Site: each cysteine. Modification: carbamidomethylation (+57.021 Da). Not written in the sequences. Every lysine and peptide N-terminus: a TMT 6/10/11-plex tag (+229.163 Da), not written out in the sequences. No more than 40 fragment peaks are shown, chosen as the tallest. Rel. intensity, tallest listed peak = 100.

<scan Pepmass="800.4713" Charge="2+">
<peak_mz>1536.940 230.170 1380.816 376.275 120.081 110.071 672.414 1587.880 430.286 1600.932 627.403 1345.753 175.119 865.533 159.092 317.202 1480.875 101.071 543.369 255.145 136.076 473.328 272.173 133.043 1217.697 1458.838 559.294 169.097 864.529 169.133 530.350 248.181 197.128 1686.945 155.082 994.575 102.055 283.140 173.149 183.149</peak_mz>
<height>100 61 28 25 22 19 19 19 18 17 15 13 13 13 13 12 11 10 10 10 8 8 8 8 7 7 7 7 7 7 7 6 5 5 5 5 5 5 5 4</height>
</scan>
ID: SLIEPISM[Oxidation]IVPR [0.99]
Chemical formula: C69[13C]4H127N16[15N]O20S | Share of listed intensity explained: 28% | Protein match: Coronin-2A (CORO2A, Q92828)
Labelled peaks:
| m/z | ion |
|---|---|
| 102.06 | immonium E |
| 175.12 | y1 |
| 230.17 | whole tag |
| 255.15 | y2-NH3 |
| 272.17 | y2 |
| 317.20 | b1 |
| 430.29 | b2 |
| 543.37 | b3 |
| 672.41 | b4 |
| 864.53 | y8-CH4SO |

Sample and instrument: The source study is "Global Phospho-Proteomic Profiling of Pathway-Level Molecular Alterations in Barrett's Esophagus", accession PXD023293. Biological source: Homo sapiens. Sample details: material: esophageal biopsy; multiplexed: Barrett's esophagus, paired adjacent normal and non-Barrett's control biopsies. Protease: trypsin. For these measurements the instrument was Q Exactive HF-X. Multiply charged fragments may be listed at their singly charged m/z, since the data were charge-deconvoluted.